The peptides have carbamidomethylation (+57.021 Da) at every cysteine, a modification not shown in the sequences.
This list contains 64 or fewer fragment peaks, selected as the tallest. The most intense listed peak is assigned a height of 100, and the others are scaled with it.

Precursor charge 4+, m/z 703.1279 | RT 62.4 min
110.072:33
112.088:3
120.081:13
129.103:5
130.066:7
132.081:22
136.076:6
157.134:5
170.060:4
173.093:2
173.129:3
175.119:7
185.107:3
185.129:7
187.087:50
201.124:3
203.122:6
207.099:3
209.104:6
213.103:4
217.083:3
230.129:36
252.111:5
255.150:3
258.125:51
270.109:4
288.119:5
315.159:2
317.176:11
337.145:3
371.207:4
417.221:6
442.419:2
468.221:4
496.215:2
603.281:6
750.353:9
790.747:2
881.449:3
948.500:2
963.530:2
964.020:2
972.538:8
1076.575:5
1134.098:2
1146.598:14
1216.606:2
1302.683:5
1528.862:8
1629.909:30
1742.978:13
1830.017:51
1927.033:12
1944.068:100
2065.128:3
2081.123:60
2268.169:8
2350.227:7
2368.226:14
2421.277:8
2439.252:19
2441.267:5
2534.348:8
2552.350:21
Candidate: AWLATDAHNSLTIIRPTVVFGEQNR
Confidence: 0.98
Modifications: none; Chemical formula: C125H197N37O37; Error: +5.5 ppm; Bond coverage: 18 of 24; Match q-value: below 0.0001; Source protein: NAD-dependent epimerase/dehydratase family protein (gne, A0A0B7GSC4); Residues: 145-169; Residues the ladder does not order: A1-W2, P16-T17, G21-E22, Q23-N24
Matched peaks:
110.072:33 imm(H)
112.088:3 imm(R-NH3)
120.081:13 imm(F)
129.103:5 n/a
130.066:7 n/a
132.081:22 n/a
136.076:6 n/a
157.134:5 internal-LA-CO
170.060:4 n/a
173.093:2 internal-AT
173.129:3 internal-SL-CO
175.119:7 y1
185.107:3 n/a
185.129:7 internal-LA
187.087:50 n/a
201.124:3 internal-SL
203.122:6 n/a
207.099:3 n/a
209.104:6 internal-AH
213.103:4 n/a
217.083:3 internal-TD
230.129:36 a2
252.111:5 internal-HN
255.150:3 n/a
258.125:51 b2
270.109:4 internal-ATD-H2O
288.119:5 internal-ATD
315.159:2 n/a
317.176:11 n/a
337.145:3 n/a
371.207:4 b3
417.221:6 y3
442.419:2 n/a
468.221:4 n/a
496.215:2 n/a
603.281:6 y5
750.353:9 y6
790.747:2 n/a
881.449:3 n/a
948.500:2 y8
963.530:2 y17-H2O++
964.020:2 y17-NH3++
972.538:8 y17++
1076.575:5 y19++
1134.098:2 y20++
1146.598:14 y10
1216.606:2 n/a
1302.683:5 y11
1528.862:8 y13
1629.909:30 y14
1742.978:13 y15
1830.017:51 y16
1927.033:12 y17-NH3
1944.068:100 y17
2065.128:3 n/a
2081.123:60 y18
2268.169:8 n/a
2350.227:7 y21-H2O
2368.226:14 y21
2421.277:8 y22-H2O
2439.252:19 y22
2441.267:5 n/a
2534.348:8 y23-H2O
2552.350:21 y23

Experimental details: Experimental condition: material: cell pellet. Digestion enzyme: trypsin. Instrument for these spectra: Q Exactive.